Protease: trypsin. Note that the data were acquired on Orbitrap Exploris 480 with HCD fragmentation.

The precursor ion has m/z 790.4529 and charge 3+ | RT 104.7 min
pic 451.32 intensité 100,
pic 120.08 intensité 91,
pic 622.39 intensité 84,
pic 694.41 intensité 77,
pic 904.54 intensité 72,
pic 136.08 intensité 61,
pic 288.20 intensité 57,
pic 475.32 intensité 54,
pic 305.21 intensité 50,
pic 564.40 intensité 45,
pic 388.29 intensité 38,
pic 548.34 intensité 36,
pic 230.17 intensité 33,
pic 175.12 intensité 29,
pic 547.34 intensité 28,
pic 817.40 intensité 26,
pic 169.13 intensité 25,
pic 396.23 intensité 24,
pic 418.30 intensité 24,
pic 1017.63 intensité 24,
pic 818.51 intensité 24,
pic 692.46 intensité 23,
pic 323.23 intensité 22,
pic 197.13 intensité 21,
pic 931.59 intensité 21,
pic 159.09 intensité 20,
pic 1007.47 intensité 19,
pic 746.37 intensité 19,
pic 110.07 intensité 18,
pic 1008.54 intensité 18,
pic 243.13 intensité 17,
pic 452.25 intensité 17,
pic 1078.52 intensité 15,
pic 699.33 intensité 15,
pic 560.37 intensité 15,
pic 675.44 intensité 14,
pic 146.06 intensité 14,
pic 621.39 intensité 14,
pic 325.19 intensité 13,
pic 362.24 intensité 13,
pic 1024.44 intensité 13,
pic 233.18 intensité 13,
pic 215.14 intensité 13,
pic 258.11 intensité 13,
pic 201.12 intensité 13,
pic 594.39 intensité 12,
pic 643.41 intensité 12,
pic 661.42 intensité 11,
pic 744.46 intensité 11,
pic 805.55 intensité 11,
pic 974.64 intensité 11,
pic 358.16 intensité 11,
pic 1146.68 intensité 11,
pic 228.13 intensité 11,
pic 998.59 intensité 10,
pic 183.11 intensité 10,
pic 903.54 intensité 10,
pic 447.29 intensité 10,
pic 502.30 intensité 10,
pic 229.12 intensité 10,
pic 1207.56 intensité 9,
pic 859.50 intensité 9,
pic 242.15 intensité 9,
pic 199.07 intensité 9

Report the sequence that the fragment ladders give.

The precursor's neutral mass is 2368.337 Da, given m/z 790.4529 and charge 3+.

The y ions, taken from the C-terminus, build up from water plus a proton (19.018):
y1 451.32: +432.30 = K(+304.21)
y2 564.40: +113.08 = L/I
y3 692.46: +128.06 = Q
y4 805.55: +113.09 = L/I
Last y ion to whole peptide (MH+): 1563.79 = a stretch of undetermined residues

b ions: N-terminus first, starting mass one proton (1.007):
b1 418.30: +417.29 = L/I with the terminal +304.21
b2 547.34: +129.04 = E
b3 694.41: +147.07 = F
b5 904.54: +210.13 = maybe L/I + P; order not shown
b6 1017.63: +113.09 = L/I
b7 1146.68: +129.05 = E

From b 1146.68, y 805.55 and the neutral mass: 418.12 = a stretch of undetermined residues

Sequence with mass gaps: [+304.2071]-LEF{210.13}LE{418.12}LQLK[+304.2071]. Read L as L or I.

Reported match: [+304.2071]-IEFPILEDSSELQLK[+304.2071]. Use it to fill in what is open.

The gap of 210.13 is PI, calculated 210.137.
The gap of 418.12 is DSSE, calculated 418.134.
Total: 2368.339 Da calculated, 2368.337 Da from the precursor.

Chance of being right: 0.99
Assignments: {"451.32": "y_1", "564.40": "y_2", "692.46": "y_3", "805.55": "y_4", "418.30": "b_1", "547.34": "b_2", "694.41": "b_3", "904.54": "b_5", "1017.63": "b_6", "1146.68": "b_7", "675.44": "y_3-NH3", "358.16": "LED internal", "120.08": "imm. F", "305.21": "tag ion"}